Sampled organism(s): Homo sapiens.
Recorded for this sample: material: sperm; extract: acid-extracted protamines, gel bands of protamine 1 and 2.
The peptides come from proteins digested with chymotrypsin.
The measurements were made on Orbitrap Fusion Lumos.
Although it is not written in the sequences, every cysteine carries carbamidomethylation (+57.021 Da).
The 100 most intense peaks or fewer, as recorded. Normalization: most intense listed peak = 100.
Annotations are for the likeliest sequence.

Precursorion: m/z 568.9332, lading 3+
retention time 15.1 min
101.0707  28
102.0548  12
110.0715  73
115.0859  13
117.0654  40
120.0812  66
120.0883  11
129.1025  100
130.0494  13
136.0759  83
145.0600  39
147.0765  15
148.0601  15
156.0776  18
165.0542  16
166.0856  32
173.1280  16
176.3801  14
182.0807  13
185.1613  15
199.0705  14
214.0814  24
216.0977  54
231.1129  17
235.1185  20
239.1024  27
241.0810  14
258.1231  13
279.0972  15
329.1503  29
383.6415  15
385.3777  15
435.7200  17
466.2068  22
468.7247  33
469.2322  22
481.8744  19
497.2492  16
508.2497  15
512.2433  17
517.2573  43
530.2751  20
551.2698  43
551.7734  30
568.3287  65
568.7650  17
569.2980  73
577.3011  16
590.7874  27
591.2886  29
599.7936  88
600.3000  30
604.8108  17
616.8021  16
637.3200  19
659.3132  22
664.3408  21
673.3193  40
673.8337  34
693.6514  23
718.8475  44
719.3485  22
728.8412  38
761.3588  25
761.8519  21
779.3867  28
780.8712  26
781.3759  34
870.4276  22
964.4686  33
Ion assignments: 166.09 y1 | 329.15 y2 | 466.21 y3 | 779.39 y6 | 964.47 y8 | 551.27 y9++ | 599.79 y10++ | 673.32 y11++ | 780.87 y13++ | 145.06 b2 | 591.29 y10-NH3++ | 728.84 y12-NH3++ | 214.08 b3-H2O | 761.36 b14-H2O++ | 117.07 a2 | 216.10 int(SQ) | 235.12 int(PH) | 101.07 immonium Q | 110.07 immonium H | 120.08 immonium F | 136.08 immonium Y | 551.77 y9++ M+1 | 600.30 y10++ M+1 | 781.38 y13++ M+1
Assignment: GSSQFPHGQKGQHYF (confidence 0.99)
Error: -1.6 ppm; Protein match: Semenogelin-2 (SEMG2, Q02383); Residues: 35-49; Observed mass: 1703.778 Da